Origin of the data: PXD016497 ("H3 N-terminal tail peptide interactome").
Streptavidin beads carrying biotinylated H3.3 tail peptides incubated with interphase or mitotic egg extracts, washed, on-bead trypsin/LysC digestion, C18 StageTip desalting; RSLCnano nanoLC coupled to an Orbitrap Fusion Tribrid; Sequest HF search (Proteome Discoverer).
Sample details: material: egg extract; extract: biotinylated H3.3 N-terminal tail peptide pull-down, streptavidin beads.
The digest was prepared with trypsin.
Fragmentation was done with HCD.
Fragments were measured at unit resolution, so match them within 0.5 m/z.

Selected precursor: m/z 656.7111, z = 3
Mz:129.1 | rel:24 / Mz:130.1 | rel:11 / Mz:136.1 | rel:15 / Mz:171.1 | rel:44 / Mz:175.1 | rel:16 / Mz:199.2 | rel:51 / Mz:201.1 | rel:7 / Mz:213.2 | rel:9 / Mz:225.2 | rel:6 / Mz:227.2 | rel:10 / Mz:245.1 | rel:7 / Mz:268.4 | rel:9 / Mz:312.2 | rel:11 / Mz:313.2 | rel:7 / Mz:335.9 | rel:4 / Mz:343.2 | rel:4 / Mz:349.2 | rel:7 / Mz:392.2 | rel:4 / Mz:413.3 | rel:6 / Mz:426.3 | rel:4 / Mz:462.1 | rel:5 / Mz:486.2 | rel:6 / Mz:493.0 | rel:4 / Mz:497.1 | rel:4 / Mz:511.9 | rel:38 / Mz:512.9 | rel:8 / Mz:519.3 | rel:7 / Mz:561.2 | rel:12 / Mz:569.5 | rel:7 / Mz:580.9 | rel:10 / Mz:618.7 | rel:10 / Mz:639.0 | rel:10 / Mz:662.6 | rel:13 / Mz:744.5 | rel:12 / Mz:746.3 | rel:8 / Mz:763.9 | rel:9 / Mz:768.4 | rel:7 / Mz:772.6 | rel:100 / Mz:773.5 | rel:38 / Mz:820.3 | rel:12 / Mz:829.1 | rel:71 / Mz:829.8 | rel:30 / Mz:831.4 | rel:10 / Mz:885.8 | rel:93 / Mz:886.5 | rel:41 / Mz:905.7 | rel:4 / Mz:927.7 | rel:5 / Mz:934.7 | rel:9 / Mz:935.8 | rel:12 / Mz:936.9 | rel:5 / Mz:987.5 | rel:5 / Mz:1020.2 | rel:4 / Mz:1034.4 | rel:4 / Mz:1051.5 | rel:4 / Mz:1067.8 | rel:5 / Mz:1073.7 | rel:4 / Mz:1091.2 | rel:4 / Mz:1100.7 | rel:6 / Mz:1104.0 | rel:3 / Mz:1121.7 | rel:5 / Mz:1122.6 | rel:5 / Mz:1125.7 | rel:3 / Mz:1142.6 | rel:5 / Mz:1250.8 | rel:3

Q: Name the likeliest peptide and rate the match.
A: VVILGYWDIRGLAHSIR
Confidence: very high, 98%
Other candidates: nothing close

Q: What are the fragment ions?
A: 175.1 is y1 | 511.9 is y9++ | 569.5 is y10++ | 662.6 is y11++ | 772.6 is y13++ | 829.1 is y14++ | 885.8 is y15++ | 199.2 is b2 | 312.2 is b3 | 213.2 is b4++ | 831.4 is b7 | 171.1 is a2 | 561.2 is b15+++ or y10-NH3++ | 820.3 is y14-H2O++ or y14-NH3++ | 136.1 is imm Y